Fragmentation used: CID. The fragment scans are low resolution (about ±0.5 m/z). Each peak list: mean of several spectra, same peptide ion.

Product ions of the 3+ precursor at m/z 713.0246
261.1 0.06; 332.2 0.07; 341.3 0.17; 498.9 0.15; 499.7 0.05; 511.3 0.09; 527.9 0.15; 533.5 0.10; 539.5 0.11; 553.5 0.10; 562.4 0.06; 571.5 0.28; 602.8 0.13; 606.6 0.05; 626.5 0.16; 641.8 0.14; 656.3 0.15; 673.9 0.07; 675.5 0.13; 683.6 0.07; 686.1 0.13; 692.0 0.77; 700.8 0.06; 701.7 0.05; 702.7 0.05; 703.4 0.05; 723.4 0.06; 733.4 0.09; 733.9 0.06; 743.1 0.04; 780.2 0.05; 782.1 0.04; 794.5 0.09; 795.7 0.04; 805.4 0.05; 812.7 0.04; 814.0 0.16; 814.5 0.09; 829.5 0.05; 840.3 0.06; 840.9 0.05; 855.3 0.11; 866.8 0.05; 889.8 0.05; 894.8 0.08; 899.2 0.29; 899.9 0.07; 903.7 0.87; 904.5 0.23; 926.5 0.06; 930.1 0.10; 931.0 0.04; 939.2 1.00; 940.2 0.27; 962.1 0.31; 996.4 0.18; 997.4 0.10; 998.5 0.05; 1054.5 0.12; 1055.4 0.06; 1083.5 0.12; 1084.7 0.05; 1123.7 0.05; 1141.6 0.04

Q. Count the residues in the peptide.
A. 20 amino acid residues.

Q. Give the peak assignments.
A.
341.3 → y3 +PPK
511.3 → y5 +VA
996.4 → y10
498.9 → y10(2+)
1083.5 → y11 +S
606.6 → y12(2+) +K
855.3 → y16(2+)
903.7 → y17(2+) +P
602.8 → y17(3+)
939.2 → y18(2+) +A
675.5 → y19(3+) +M[Oxidation]
261.1 → b2 +IM[Oxidation]
332.2 → b3 +A
926.5 → b8
1054.5 → b9 +K
527.9 → b9(2+)
1141.6 → b10 +S
571.5 → b10(2+)
814.0 → b15(2+)
930.1 → y18-H2O(2+)
626.5 → y6 or y18(3+)
794.5 → b7-NH3 or y8-H2O
899.2 → b17(2+) or y9
997.4 → y10+i
1055.4 → b9+i
1084.7 → y11+i

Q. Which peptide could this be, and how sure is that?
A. IM[Oxidation]APPERDKSPSEGDVAPPK
Match probability: 0.99
Could also be: none

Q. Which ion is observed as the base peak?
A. m/z 939.2 corresponds to y18(2+), i.e. the last 18 residues (APPERDKSPSEGDVAPPK), charge 2+.

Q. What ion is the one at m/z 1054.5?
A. m/z 1054.5 = b9; the first 9 residues (IMAPPERDK), charge 1+.

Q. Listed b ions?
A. b2, b3, b8, b9, b10 and b15.